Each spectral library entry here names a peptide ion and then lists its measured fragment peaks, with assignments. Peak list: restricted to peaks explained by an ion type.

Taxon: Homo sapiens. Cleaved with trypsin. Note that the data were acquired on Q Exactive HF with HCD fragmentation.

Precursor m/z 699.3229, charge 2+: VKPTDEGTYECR
136.076 3 Imm-Y
171.114 16 int(PT-CO)
175.120 28 y(1)
199.109 16 int(PT)
211.149 2 b(2)-NH3
226.157 2 int(KP)
228.173 18 b(2)
278.132 9 y(2)
296.129 5 int(PTD-H2O)
314.136 13 int(PTD)
443.178 12 int(PTDE)
500.203 8 int(PTDEG)
570.232 3 y(4)
585.745 44 y(10)²⁺
640.793 6 y(11)-H2O²⁺
641.287 6 y(11)-NH3²⁺
649.787 13 y(11)²⁺
728.309 18 y(6)
857.351 19 y(7)
972.379 33 y(8)
1055.428 7 y(9)-H2O
1073.423 30 y(9)
1120.515 3 b(10)
1152.484 19 y(10)-H2O
1170.479 100 y(10)
How sure: 99%

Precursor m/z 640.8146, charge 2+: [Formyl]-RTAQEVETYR
112.088 19 Imm-R-NH3
136.076 33 Imm-Y
158.094 11 y(1)-NH3
175.120 100 y(1)
185.105 12 b(1)
286.152 9 b(2)
321.159 11 y(2)-NH3
357.185 9 b(3)
439.235 19 y(3)
550.270 9 y(4)-H2O
568.275 17 y(4)
614.289 20 b(5)
631.816 35 parent-H2O²⁺
667.338 19 y(5)
713.353 11 b(6)
796.389 24 y(6)
842.411 19 b(7)
907.430 9 y(7)-NH3
924.446 16 y(7)
943.451 17 b(8)
995.494 16 y(8)
1078.513 16 y(9)-H2O
1079.501 9 y(9)-NH3
1096.525 12 y(9)
1106.523 12 b(9)
How sure: 85%